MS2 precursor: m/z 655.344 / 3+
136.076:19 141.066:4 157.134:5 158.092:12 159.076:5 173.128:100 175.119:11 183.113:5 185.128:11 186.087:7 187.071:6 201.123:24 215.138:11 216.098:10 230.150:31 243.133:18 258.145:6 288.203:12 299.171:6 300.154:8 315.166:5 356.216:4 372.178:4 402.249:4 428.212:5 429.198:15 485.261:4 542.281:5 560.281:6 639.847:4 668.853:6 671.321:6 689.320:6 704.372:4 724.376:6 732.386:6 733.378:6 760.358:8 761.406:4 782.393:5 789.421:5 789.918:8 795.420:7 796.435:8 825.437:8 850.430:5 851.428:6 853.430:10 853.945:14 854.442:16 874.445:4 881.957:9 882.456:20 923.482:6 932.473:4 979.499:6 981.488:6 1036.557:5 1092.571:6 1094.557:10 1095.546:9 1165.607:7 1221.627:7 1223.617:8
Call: TVNALEIELQAQHNLRD
ID confidence: almost certain
Alternative assignments: none found
PTMs: none | Molecular formula: C83H138N26O29 | Monoisotopic mass: 1963.0123 Da | Matched intensity: 43% | Backbone bonds with an ion: 11 of 16 | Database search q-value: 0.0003 | Neutral mass: 1963.010 Da | Order not fixed by the main ion series: T1-V2, Q12-H13, N14-D17
Assigned peaks:
136.076 19 unknown
141.066 4 unknown
157.134 5 unknown
158.092 12 unknown
159.076 5 unknown
173.128 100 a2
175.119 11 unknown
183.113 5 b2-H2O
185.128 11 unknown
186.087 7 unknown
187.071 6 unknown
201.123 24 b2
215.138 11 unknown
216.098 10 unknown
230.150 31 unknown
243.133 18 unknown
258.145 6 unknown
288.203 12 unknown
299.171 6 int. NAL
300.154 8 unknown
315.166 5 b3
356.216 4 int. LEI
372.178 4 int. EIE
402.249 4 unknown
428.212 5 int. NALE
429.198 15 unknown
485.261 4 int. LEIE
542.281 5 unknown
560.281 6 unknown
639.847 4 unknown
668.853 6 y11^2
671.321 6 unknown
689.320 6 unknown
704.372 4 unknown
724.376 6 b13^2
732.386 6 unknown
733.378 6 y12^2
760.358 8 unknown
761.406 4 unknown
782.393 5 y6
789.421 5 unknown
789.918 8 y13^2
795.420 7 unknown
796.435 8 unknown
825.437 8 y14^2
850.430 5 unknown
851.428 6 unknown
853.430 10 y7
853.945 14 unknown
854.442 16 unknown
874.445 4 unknown
881.957 9 unknown
882.456 20 y15^2
923.482 6 y16-NH3^2
932.473 4 unknown
979.499 6 unknown
981.488 6 y8
1036.557 5 unknown
1092.571 6 unknown
1094.557 10 y9
1095.546 9 unknown
1165.607 7 b11-NH3
1221.627 7 unknown
1223.617 8 y10

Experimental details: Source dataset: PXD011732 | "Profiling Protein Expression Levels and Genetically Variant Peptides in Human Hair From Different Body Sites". The sample is from Homo sapiens. The protease here was trypsin. Spectra were acquired by HCD fragmentation; the instrument was Q Exactive.